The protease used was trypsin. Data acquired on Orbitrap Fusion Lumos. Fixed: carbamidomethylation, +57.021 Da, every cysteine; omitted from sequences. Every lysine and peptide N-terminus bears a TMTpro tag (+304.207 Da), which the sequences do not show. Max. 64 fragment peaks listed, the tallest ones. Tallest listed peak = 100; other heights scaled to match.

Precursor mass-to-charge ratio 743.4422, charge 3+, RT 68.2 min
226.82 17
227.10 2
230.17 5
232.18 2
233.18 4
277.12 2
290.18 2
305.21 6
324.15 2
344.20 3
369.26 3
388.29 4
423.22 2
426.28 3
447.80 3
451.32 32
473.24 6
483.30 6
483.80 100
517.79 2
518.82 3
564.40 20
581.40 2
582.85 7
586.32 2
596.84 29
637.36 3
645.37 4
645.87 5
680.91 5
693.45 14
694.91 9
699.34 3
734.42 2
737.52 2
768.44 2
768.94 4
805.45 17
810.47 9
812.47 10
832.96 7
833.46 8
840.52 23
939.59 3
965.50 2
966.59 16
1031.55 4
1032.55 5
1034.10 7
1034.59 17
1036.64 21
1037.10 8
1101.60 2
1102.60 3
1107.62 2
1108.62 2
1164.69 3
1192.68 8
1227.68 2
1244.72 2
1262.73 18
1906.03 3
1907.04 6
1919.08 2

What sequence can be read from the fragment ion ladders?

In neutral form, the 3+ precursor at m/z 743.4422 has a mass of 2227.305 Da.

y ions in order from the C-terminus, measured from water plus a proton (19.018):
y1 451.32: +432.30 = K(+304.21)
y2 564.40: +113.08 = L/I
y3 693.45: +129.05 = E
y4 840.52: +147.07 = F
y5 939.59: +99.07 = V
y6 1036.64: +97.05 = P
y8 1262.73: +226.09 = perhaps E + P (order unknown)
Remainder from the last y ion to MH+: 965.58 = a gap, left open

b series, read from the N-terminus, beginning at a proton (1.007):
b1 737.52: +736.51 = K(+304.21) with the terminal +304.21
b3 966.59: +229.07 = perhaps D + N (order unknown)
b5 1192.68: +226.09 = perhaps E + P (order unknown)

Partial sequence: K[229.07 Da][226.09 Da]PVFELK. L is written for L/I.

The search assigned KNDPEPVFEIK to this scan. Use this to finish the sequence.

Gap 229.07 -> ND (229.070)
Gap 226.09 -> PE (226.095)
Calculated mass 2227.303 Da; observed 2227.305 Da.

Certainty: 0.99
Peak identities: 451.32: y1; 564.40: y2; 693.45: y3; 840.52: y4; 939.59: y5; 1036.64: y6; 518.82: y6++; 1262.73: y8; 737.52: b1; 369.26: b1++; 426.28: b2++; 966.59: b3; 483.80: b3++; 1192.68: b5; 596.84: b5++; 645.37: b6++; 694.91: b7++; 768.44: b8++; 832.96: b9++; 1244.72: y8-H2O; 1164.69: a5; 227.10: internal-PE; 277.12: internal-FE; 324.15: internal-PEP; 344.20: internal-PVF; 423.22: internal-PEPV; 473.24: internal-EPVF; 586.32: internal-PVFEI; 699.34: internal-PEPVFE; 305.21: whole tag; 645.87: b6++ iso1; 768.94: b8++ iso1; 833.46: b9++ iso1